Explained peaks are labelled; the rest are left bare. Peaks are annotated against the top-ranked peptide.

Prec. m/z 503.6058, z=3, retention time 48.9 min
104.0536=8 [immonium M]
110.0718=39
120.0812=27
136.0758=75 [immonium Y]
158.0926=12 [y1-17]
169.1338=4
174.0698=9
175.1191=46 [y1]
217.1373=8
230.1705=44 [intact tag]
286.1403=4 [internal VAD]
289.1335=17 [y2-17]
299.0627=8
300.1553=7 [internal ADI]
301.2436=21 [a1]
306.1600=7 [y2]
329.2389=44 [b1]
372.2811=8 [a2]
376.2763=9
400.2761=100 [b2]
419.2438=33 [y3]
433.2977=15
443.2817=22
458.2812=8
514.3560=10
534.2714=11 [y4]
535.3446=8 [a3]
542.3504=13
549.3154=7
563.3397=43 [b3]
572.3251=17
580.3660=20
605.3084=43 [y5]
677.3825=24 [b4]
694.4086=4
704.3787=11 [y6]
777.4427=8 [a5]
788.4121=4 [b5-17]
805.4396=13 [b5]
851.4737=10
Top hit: (tmt)-VAYNQVADIMR - very strong
Elemental formula: C63[13C]4H110N17[15N]O19S; Calculated monoisotopic mass: 1507.8020 Da; Error: -4.2 ppm; Share of listed intensity explained: 72%; Bond coverage: 10 of 10; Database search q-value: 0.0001; Protein's organism: Danio rerio; Neutral mass: 1507.796 Da; Stretches of unproven order: none

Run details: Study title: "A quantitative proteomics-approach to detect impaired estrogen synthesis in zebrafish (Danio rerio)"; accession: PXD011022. Sample: Danio rerio. Sample details: material: liver; time: 21 days exposure. Proteins were proteolysed with trypsin. Instrument for these spectra: Q Exactive.